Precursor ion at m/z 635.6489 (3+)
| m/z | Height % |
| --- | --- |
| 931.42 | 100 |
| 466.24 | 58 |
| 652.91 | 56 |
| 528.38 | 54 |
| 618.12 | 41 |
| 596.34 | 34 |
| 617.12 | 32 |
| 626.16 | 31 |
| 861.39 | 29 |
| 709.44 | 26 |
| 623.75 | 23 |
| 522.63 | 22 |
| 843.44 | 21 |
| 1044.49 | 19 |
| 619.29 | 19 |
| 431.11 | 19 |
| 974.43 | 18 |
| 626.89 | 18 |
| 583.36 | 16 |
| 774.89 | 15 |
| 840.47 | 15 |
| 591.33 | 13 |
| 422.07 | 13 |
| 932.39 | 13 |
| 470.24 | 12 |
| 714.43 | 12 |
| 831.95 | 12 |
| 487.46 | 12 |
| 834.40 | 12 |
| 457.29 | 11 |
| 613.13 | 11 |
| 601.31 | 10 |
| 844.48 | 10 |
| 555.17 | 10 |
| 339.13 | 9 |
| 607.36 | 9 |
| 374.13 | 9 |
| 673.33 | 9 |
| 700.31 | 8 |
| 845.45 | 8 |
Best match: ELNMIIM(ox)LPDENTDLK
Probability: 99%
Modifications: oxidation on M7
Intensity explained: 58%
Backbone bonds with an ion: 8 of 15
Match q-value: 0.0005
Peak labels: 339.13 (b3-H2O); 466.24 (y8^2+); 470.24 (b4-H2O); 522.63 (y9^2+); 583.36 (b5-H2O); 596.34 (y10^2+); 601.31 (b5); 652.91 (y11^2+); 709.44 (y12^2+); 714.43 (b6); 774.89 (y13^2+); 831.95 (y14^2+); 834.40 (y7); 843.44 (b7-H2O); 844.48 (b7-H2O iso1); 861.39 (b7); 931.42 (y8); 932.39 (y8 iso1); 974.43 (b8); 1044.49 (y9)

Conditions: The protein sample was treated with trypsin for digestion. The peptide ions were fragmented by CID; the mass spectrometer was LTQ Orbitrap Velos. Expect fragment mass errors of up to 0.5 m/z.